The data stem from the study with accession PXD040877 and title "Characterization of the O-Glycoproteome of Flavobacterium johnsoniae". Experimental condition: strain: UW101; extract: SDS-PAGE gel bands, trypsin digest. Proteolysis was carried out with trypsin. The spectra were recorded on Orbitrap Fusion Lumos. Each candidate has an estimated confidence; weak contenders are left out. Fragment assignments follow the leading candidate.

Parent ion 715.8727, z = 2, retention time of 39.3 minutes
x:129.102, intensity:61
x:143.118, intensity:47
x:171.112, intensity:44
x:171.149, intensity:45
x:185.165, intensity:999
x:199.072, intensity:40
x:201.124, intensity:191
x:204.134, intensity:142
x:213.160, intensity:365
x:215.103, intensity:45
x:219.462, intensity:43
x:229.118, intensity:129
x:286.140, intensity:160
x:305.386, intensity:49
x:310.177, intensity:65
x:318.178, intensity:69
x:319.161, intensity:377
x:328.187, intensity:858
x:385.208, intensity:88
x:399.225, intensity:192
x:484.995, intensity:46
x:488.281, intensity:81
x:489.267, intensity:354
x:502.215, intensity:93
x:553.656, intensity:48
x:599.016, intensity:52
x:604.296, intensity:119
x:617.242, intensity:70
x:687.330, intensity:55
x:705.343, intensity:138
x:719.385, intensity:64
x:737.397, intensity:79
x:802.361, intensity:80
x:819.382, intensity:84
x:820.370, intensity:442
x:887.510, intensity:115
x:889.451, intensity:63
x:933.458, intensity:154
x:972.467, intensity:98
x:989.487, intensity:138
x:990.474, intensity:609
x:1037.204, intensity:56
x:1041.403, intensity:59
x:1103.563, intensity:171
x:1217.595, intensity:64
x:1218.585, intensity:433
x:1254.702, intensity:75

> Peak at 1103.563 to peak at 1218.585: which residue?
The gap is 115.022, which matches aspartate (D), residue mass 115.027.

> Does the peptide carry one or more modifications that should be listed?
Yes, it has deamidation on N12.

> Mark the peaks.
[(204.134, "y2 +GK"), (319.161, "y3 +N(deam)"), (489.267, "y5 +GL"), (604.296, "y6 +D"), (705.343, "y7 +T"), (820.370, "y8 +D"), (933.458, "y9 +I"), (990.474, "y10 +G"), (1103.563, "y11 +L"), (1218.585, "y12 +D"), (213.160, "b2 +LV"), (328.187, "b3 +D"), (129.102, "y1-H2O"), (687.330, "y7-H2O"), (802.361, "y8-H2O"), (972.467, "y10-H2O"), (310.177, "b3-H2O"), (185.165, "a2"), (143.118, "int. LG-CO"), (171.112, "int. LG"), (201.124, "int. DL-CO"), (215.103, "int. VD"), (229.118, "int. DL"), (286.140, "int. DLG"), (385.208, "int. VDLG"), (399.225, "int. DLGI")]

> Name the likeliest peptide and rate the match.
1. LVDLGIDTDGLN(deam)GK: 95%

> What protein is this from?
Regulator of chromosome condensation, RCC1 (Fjoh_1189, A5FKP6), residues 1431 to 1444.

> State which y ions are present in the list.
y2, y3, y5, y6, y7, y8, y9, y10, y11 and y12.